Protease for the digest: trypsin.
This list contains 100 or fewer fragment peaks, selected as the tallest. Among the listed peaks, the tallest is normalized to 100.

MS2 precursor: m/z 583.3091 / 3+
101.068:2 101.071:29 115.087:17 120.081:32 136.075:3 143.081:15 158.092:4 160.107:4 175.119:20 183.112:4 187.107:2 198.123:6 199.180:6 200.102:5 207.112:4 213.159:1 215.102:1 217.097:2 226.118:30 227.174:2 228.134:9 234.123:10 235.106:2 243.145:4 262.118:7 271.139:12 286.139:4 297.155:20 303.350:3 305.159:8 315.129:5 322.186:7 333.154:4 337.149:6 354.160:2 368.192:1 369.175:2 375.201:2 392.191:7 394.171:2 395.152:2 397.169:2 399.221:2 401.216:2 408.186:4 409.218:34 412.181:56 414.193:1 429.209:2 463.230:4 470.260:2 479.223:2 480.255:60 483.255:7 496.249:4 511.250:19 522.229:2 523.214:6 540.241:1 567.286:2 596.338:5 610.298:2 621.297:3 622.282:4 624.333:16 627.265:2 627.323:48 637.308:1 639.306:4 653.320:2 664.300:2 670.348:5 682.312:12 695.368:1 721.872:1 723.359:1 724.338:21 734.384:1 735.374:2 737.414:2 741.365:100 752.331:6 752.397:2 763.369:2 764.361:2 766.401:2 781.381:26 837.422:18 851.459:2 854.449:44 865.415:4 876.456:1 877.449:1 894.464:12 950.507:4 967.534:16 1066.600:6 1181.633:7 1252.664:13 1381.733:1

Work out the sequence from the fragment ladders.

For the precursor at m/z 583.3091 in charge state 3+, the neutral mass is 1746.905 Da.

Series: y; read from: C-terminus; start: water plus a proton (19.018):
y1 175.119: +156.101 = R
y2 322.186: +147.067 = F
y3 409.218: +87.032 = S
y4 480.255: +71.037 = A
y5 627.323: +147.068 = F
y6 741.365: +114.042 = N
y7 854.449: +113.084 = L/I
y8 967.534: +113.085 = L/I
y9 1066.600: +99.066 = V
y10 1181.633: +115.033 = D
y11 1252.664: +71.031 = A
MH+ - last y ion: 495.25 = residues not identified by this step

The b series goes from the N-terminus, and its starting value is a proton (1.007):
b2 143.081: +142.074 = possibly A + A
b3 271.139: +128.058 = Q
b4 368.192: +97.053 = P
b5 496.249: +128.057 = Q
b6 567.286: +71.037 = A
b7 682.312: +115.026 = D
b8 781.381: +99.069 = V
b9 894.464: +113.083 = L/I

So far the sequence reads {142.074}QPQADVLLNFASFR, with masses in place of the unread parts. L = Leu or Ile.

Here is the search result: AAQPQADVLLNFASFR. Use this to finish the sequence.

AA accounts for the 142.074 gap (calc. 142.074).
Whole peptide: calculated 1746.905 Da, measured 1746.905.

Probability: 99%
Ion assignments:
741.365,y6
480.255,y4
412.181,int. PQAD
627.323,y5
854.449,y7
409.218,y3
120.081,imm(F)
226.118,int. QP
101.071,imm(Q)
781.381,b8
724.338,y6-NH3
297.155,int. AQP
175.119,y1
511.250,int. PQADV
837.422,y7-NH3
115.087,a2
967.534,y8
624.333,int. PQADVL
143.081,b2
1252.664,y11
271.139,b3
682.312,b7
894.464,b9
234.123,int. NF-CO
228.134,int. LN
305.159,y2-NH3
1181.633,y10
262.118,int. NF
392.191,y3-NH3
322.186,y2
199.180,int. LL-CO
1066.600,y9
198.123,int. QP-CO
200.102,int. AQ
315.129,int. QAD
158.092,y1-NH3
243.145,a3
950.507,y8-NH3
286.139,int. ADV
463.230,y4-NH3
333.154,int. NFA
207.112,int. SF-CO
496.249,b5
664.300,b7-H2O
227.174,int. LL
235.106,int. SF
479.223,b5-NH3
764.361,b8-NH3
610.298,y5-NH3
187.107,int. DV-CO
399.221,int. ADVL
567.286,b6
375.201,int. LNF
217.097,int. SF-H2O
763.369,b8-H2O
368.192,b4
215.102,int. DV
213.159,int. VL
723.359,y6-H2O
876.456,b9-H2O